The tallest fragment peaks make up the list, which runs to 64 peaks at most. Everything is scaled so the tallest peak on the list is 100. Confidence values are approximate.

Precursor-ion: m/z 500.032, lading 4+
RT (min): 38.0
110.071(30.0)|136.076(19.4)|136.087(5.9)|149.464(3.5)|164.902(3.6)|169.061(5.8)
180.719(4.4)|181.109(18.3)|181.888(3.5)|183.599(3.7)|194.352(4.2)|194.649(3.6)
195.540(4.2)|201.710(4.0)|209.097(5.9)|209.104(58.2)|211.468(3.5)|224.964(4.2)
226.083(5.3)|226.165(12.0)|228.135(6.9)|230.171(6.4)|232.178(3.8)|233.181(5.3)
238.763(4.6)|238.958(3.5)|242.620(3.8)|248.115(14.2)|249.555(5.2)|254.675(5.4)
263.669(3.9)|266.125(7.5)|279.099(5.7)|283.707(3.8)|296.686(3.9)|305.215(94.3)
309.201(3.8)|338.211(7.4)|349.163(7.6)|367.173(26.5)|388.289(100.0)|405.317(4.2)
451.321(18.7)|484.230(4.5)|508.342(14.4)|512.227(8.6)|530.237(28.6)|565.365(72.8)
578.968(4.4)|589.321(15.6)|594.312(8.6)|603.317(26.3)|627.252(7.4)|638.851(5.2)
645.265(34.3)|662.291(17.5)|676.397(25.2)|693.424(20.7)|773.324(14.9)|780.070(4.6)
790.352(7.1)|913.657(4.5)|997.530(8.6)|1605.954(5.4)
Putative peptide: HAGTYDQK(+304.21)VQGGK(+304.21) (very strong, 99%)
PTMs: a TMTpro tag on K8 and a TMTpro tag on K13
Elemental formula: C75[13C]14H143N21[15N]4O26
Monoisotopic mass: 1996.0987 Da
Cleavages seen: 11 of 12
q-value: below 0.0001
Measured neutral mass: 1996.099 Da
Order not fixed by the main ion series: H1-A2
Annotation: [(110.071, "imm(H)"), (136.076, "imm(Y)"), (181.109, "a2"), (209.104, "b2"), (226.165, "y1^2"), (228.135, "int VQ"), (248.115, "b3-H2O"), (254.675, "y2^2"), (266.125, "b3"), (279.099, "int YD"), (305.215, "whole tag"), (349.163, "b4-H2O"), (367.173, "b4"), (451.321, "y1"), (508.342, "y2"), (512.227, "b5-H2O"), (530.237, "b5"), (565.365, "y3"), (594.312, "b8-H2O^2"), (603.317, "b8^2"), (627.252, "b6-H2O"), (645.265, "b6"), (676.397, "y4-NH3"), (693.424, "y4"), (773.324, "b7")]

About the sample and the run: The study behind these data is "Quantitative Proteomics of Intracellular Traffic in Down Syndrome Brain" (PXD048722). Organism: Mus musculus. Protease for the digest: trypsin. Which instrument? Orbitrap Fusion.